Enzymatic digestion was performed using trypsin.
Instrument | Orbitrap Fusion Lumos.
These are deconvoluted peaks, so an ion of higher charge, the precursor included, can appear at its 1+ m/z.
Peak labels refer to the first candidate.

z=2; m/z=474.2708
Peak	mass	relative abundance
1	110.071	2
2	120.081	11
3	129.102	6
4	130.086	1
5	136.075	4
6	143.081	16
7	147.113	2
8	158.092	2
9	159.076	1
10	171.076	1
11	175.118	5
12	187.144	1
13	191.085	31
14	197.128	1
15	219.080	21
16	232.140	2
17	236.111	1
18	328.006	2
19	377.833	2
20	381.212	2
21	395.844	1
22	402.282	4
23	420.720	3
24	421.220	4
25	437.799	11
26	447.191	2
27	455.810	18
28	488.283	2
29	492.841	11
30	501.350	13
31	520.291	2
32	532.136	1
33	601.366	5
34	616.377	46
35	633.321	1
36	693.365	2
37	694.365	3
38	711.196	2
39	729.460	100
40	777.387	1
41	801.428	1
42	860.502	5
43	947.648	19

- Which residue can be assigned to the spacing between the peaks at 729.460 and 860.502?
  A difference of 131.042 is observed; it matches methionine (M), residue mass 131.040.

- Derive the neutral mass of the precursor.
  Evaluating 2 × (m/z − 1.00728) gives 946.527 Da.

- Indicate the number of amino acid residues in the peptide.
  8 residues long.

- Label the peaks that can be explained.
  y1 147.113
y3 402.282
y4 501.350
y5 616.377
y6 729.460
y7 860.502
b2 219.080
b4 447.191
b7 801.428
y1-18 129.102
y1-17 130.086
a2 191.085

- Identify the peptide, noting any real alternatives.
  SMLDVVRK
Chance of being right: 0.99

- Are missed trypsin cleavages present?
  1, located after R7.

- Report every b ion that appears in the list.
  b2, b4 and b7.

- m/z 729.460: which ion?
  The ion at m/z 729.460 is y6, corresponding to the last 6 residues (LDVVRK), charge 1+.

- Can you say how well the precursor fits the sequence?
  The expected m/z is 474.2708, making the error +0.1 ppm.